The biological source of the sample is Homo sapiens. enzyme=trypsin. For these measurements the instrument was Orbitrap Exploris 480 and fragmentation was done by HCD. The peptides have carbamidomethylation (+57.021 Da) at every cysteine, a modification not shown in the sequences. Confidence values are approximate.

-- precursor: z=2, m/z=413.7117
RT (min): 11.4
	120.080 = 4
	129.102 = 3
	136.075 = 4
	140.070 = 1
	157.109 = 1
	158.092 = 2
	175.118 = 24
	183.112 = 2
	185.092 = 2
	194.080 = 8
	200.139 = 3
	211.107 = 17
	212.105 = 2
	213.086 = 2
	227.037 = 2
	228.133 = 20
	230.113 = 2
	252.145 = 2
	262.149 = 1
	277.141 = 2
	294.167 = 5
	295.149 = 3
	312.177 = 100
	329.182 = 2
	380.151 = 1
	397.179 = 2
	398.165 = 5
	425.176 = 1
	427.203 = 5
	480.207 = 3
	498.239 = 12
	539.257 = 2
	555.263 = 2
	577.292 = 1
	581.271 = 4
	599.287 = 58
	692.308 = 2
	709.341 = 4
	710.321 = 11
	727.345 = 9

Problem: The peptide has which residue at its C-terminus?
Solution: Residue: arginine (R).

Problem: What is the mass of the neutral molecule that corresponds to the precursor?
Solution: With 1.00728 as the proton mass, (m/z − 1.00728) × 2 = 825.409 Da.

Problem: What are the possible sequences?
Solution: VQTADHR
Estimated confidence: firm

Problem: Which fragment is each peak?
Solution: 312.177 is y2+, 599.287 is y5+, 175.118 is y1+, 228.133 is b2+, 211.107 is b2-NH3+, 498.239 is y4+, 710.321 is y6-NH3+, 727.345 is y6+, 427.203 is y3+, 294.167 is y2-H2O+, 709.341 is y6-H2O+, 581.271 is y5-H2O+, 295.149 is y2-NH3+, 200.139 is a2+, 158.092 is y1-NH3+, 230.113 is internal-QT, 329.182 is b3+, 425.176 is internal-TADH, 157.109 is y1-H2O+

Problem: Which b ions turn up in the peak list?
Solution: b2 and b3.

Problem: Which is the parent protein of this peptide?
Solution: Fascin (FSCN1, Q16658), residues 188 to 194.

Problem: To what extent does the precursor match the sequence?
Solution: The calculated m/z comes out at 413.7119, for an error of -0.6 ppm.